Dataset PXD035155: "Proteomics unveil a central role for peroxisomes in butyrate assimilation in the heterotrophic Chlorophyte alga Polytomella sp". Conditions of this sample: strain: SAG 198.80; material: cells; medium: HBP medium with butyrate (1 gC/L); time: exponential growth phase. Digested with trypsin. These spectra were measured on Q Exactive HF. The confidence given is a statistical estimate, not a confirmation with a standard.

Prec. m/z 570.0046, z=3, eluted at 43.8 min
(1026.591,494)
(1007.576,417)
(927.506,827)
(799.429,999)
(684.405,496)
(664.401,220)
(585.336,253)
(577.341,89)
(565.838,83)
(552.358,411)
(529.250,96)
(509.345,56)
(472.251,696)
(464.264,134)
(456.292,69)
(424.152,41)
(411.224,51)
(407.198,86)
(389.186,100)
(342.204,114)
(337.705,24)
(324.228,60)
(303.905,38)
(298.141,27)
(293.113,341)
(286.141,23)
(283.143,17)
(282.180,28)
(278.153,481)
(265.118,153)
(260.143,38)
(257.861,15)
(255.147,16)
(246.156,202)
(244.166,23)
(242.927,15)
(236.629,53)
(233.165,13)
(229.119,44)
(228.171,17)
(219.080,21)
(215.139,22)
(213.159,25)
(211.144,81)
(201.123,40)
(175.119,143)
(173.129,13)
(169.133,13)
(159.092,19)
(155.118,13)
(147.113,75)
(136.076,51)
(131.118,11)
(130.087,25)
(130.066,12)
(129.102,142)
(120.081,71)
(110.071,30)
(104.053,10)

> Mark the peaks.
y1 = 175.12 | y2 = 246.16 | y4 = 472.25 | y4 2+ = 236.63 | y5 = 585.34 | y6 = 684.41 | y7 = 799.43 | y8 2+ = 464.26 | y9 = 1026.59 | b6-H2O = 664.40 | b9-NH3 = 1007.58 | DL-CO internal = 201.12 | IP internal = 211.14 | LV internal = 213.16 | VK internal = 228.17 | DL internal = 229.12 | PEA internal = 298.14 | DLI internal = 342.20 | IPEA internal = 411.22

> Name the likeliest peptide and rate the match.
QVDLILVKDVIPEAR
Est. probability: 0.99

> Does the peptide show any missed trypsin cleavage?
1 altogether: after K8.

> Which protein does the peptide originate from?
Uncharacterized protein (PPAR00522_LOCUS2687, A0A7S0YAU0, Polytomella parva), residues 136 to 150.